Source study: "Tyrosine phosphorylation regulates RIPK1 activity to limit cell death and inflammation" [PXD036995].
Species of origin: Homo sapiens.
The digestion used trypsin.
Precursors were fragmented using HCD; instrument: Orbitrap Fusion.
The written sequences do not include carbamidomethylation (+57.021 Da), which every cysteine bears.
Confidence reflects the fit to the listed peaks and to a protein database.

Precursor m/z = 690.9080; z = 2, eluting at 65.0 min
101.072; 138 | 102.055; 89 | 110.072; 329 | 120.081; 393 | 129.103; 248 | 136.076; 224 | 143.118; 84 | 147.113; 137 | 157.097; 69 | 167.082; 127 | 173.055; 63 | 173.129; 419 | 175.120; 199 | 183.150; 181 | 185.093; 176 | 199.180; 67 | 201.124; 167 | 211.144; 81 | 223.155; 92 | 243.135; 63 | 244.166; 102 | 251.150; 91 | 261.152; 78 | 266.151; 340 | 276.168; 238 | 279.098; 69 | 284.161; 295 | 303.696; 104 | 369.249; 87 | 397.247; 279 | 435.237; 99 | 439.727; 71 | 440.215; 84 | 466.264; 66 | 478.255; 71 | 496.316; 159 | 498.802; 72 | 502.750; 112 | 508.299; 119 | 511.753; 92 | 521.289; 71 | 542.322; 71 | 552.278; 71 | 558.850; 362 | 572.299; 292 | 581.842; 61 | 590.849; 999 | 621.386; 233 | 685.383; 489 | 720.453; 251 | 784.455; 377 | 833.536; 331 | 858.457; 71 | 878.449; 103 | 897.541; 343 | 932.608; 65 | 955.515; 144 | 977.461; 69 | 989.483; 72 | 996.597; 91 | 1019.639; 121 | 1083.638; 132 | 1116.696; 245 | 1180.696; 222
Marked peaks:
175.12  y1 +R
435.24  y3 +LM(ox)
572.30  y4 +H
685.38  y5 +I
784.46  y6 +V
897.54  y7 +L
996.60  y8 +V
498.80  y8^2+
1083.64  y9 +S
542.32  y9^2+
1180.70  y10 +P
590.85  y10^2+
201.12  b2 +SL
508.30  y4-64
621.39  y5-64
720.45  y6-64
833.54  y7-64
932.61  y8-64
1019.64  y9-64
1116.70  y10-64
558.85  y10-64^2+
581.84  y10-18^2+
466.26  b5-18
173.13  a2
266.15  int(PSV-18)
284.16  int(PSV)
397.25  int(LPSV)
496.32  int(PSVLV)
110.07  Imm-H
What it could be:
  SLPSVLVIHLM(ox)R, probability 99%
Modifications: oxidation on M11
Monoisotopic mass: 1379.7959 Da
Precursor mass error: +4.0 ppm
Matched intensity: 64%
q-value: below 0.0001
Precursor neutral mass: 1379.801 Da
Stretches of unproven order: S1-L2, L10-M11